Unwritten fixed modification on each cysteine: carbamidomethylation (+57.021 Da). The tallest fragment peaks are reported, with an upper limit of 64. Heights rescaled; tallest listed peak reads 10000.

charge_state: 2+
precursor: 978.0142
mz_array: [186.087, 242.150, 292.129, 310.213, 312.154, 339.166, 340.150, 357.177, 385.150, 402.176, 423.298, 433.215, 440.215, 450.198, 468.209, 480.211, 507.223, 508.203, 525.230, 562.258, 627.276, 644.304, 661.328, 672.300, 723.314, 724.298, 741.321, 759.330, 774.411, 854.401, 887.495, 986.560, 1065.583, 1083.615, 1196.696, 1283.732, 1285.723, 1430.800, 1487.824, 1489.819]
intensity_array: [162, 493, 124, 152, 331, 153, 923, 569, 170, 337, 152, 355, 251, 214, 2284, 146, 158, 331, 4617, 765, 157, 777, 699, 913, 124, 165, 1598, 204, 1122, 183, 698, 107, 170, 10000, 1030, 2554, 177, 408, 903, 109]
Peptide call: [-17.0265]-QDLQGFSIPVILVENSGR
Assignment confidence: 0.99
Molecular formula: C87H139N23O28; Calculated monoisotopic mass: 1954.0160 Da; Precursor error: -1.1 ppm; Explained intensity: 95%; Bonds covered: 12 of 17; Precursor neutral mass: 1954.014 Da
Annotation:
int(QG): 186.087
int(LQ): 242.150
int(GFS): 292.129
int(IPV): 310.213
a3: 312.154
b3: 340.150
int(DLQ): 357.177
int(IPVI): 423.298
y4: 433.215
a4: 440.215
b4-H2O: 450.198
b4: 468.209
b5-H2O: 507.223
b5-NH3: 508.203
b5: 525.230
y5: 562.258
y6-NH3: 644.304
y6: 661.328
b6: 672.300
b7-H2O: 741.321
b7: 759.330
y7: 774.411
b8-H2O: 854.401
y8: 887.495
y9: 986.560
y10: 1083.615
y11: 1196.696
y12: 1283.732
y13: 1430.800
y14: 1487.824

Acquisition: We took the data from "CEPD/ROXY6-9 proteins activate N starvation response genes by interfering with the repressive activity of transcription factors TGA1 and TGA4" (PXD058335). Source organism: Arabidopsis thaliana. Experimental condition: strain: Col-0; material: root; treatment: biotin 150 µM, 1 h; extract: streptavidin pull-down of biotinylated proteins. The proteins had been digested by trypsin. MS instrument: Q Exactive HF. Fragment m/z values are singly charged equivalents where a charge could be assigned, and as recorded otherwise.